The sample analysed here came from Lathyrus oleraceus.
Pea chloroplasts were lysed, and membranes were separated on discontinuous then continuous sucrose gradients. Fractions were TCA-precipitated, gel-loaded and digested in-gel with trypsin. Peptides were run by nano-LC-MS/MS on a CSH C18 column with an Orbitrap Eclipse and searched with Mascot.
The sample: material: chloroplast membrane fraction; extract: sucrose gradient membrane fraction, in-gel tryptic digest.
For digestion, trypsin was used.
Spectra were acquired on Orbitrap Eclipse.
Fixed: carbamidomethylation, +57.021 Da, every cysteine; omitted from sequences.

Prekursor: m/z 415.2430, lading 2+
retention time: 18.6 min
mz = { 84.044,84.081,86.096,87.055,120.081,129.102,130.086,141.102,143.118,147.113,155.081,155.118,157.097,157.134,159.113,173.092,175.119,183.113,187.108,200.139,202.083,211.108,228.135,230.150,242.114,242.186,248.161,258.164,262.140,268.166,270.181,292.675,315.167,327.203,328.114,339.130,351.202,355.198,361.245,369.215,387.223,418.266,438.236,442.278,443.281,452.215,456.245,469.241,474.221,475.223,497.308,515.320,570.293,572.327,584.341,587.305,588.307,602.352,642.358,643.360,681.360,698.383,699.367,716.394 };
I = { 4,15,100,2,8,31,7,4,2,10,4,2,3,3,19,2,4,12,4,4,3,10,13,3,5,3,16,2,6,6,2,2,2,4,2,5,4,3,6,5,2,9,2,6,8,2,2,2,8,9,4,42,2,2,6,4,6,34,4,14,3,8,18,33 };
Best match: INSPGLTK, probability 99%
Modified residues: none
Calculated monoisotopic mass: 828.4705 Da
Error: +1.1 ppm
Matched intensity: 71%
Backbone bonds with an ion: 7 of 7
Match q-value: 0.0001
Protein match: PROP1-like PPR domain-containing protein (KIW84_074136, A0A9D4ZY80)
Position in protein: 1104-1111
Order not fixed by the main ion series: none
Assigned peaks: 84.081 -> imm. K-NH3 | 86.096 -> imm. L/I | 87.055 -> imm. N | 129.102 -> y(1)-H2O | 130.086 -> y(1)-NH3 | 147.113 -> y(1) | 155.081 -> int. PG | 200.139 -> a(2) | 202.083 -> int. NS | 211.108 -> b(2)-NH3 | 228.135 -> b(2) | 230.150 -> y(2)-H2O | 242.114 -> int. SPG | 248.161 -> y(2) | 258.164 -> y(5) 2+ | 268.166 -> int. PGL | 292.675 -> y(6)-H2O 2+ | 315.167 -> b(3) | 355.198 -> int. SPGL | 361.245 -> y(3) | 369.215 -> int. PGLT | 418.266 -> y(4) | 452.215 -> b(5)-NH3 | 469.241 -> b(5) | 497.308 -> y(5)-H2O | 515.320 -> y(5) | 584.341 -> y(6)-H2O | 602.352 -> y(6) | 698.383 -> y(7)-H2O | 699.367 -> y(7)-NH3 | 716.394 -> y(7)